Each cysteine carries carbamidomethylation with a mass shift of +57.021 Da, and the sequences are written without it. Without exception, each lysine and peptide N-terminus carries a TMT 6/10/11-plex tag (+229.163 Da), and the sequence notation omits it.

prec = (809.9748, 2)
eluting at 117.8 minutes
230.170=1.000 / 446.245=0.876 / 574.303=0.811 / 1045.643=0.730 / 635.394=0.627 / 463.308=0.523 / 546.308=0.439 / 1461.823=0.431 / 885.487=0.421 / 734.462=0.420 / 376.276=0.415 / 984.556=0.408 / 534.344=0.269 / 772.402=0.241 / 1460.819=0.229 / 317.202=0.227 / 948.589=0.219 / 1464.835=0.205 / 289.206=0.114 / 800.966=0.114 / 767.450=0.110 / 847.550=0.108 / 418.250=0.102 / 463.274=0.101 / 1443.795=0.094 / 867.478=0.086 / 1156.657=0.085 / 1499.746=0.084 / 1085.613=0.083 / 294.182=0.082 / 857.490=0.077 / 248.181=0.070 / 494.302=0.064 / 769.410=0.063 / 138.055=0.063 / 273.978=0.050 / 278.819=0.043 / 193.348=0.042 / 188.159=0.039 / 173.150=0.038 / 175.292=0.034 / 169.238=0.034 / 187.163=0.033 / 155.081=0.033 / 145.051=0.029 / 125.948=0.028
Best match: SEQPTLVTASK
How sure: very strong
Competing matches: none found
PTMs: only the fixed ones | Theoretical neutral mass: 1617.9343 Da | Precursor mass error: +0.4 ppm | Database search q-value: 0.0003
Identified fragments: 376.276 y1; 463.308 y2; 534.344 y3; 635.394 y4; 734.462 y5; 847.550 y6; 948.589 y7; 1045.643 y8; 317.202 b1; 446.245 b2; 574.303 b3; 772.402 b5; 885.487 b6; 984.556 b7; 1085.613 b8; 867.478 b6-H2O; 289.206 a1; 418.250 a2; 546.308 a3; 857.490 a6; 800.966 p-H2O²⁺; 230.170 intact tag

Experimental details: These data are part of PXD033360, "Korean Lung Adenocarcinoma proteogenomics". The sample comes from Homo sapiens. The sample: material: lung tissue; clinical group: never-smoker lung adenocarcinoma without EGFR or ALK alteration; extract: tryptic peptides, high-pH reversed-phase fraction, global proteome; fraction: 15. The proteins had been digested by trypsin. For these measurements the instrument was Q Exactive and fragmentation was done by HCD.